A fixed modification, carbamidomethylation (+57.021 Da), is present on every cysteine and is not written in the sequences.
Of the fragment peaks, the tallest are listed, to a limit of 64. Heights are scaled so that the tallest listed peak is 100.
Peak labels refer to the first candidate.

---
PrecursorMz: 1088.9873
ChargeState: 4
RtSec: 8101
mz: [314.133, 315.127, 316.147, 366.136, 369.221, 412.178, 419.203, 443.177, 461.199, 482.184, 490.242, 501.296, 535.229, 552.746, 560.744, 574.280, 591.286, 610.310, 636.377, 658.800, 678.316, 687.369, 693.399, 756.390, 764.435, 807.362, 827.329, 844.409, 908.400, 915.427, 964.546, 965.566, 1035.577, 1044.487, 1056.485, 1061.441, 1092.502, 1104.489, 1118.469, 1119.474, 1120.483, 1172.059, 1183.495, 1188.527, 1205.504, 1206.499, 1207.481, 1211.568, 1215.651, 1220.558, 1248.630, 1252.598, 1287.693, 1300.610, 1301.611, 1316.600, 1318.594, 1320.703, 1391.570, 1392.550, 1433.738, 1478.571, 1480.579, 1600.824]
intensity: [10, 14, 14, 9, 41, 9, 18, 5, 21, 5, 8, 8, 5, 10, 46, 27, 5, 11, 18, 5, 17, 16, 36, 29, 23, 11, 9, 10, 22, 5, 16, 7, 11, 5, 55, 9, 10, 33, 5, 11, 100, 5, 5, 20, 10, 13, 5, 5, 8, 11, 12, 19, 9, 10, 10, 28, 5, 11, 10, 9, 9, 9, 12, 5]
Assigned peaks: 314.13 internal-ESP | 315.13 internal-GQE | 412.18 internal-PGQE | 419.20 y3 | 461.20 b4 | 490.24 y4 | 560.74 y10(2+) | 574.28 b5 | 591.29 y5 | 658.80 y12(2+) | 678.32 y6 | 687.37 b6 | 756.39 b7-H3PO4 | 807.36 y7 | 844.41 y8-CH4SO | 908.40 y8 | 1056.49 y10-CH4SO | 1092.50 b20-H3PO4(2+) | 1120.48 y10 | 1188.53 b11-H3PO4 | 1252.60 y12-CH4SO | 1316.60 y12
Candidate: SPFEIIS(ph)PPAS(ph)PPEMTGQRVPSAPGQESPVPDTESTAPM(ox)R isolated at M+2 (prob. 60%) or SPFEIIS(ph)PPASPPEMTGQRVPSAPGQES(ph)PVPDTESTAPM(ox)R isolated at M+2 (prob. 10%) or SPFEIISPPAS(ph)PPEMTGQRVPSAPGQES(ph)PVPDTESTAPM(ox)R isolated at M+2 (prob. 5%)
The doubt is over which residue is modified.
Measured neutral mass: 4351.920 Da (M+2 peak)

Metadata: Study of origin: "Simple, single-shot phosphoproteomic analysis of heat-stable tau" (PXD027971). Organisms in this study: Macaca mulatta and Rattus norvegicus. Proteolysis was carried out with trypsin. Instrument for these spectra: Q Exactive.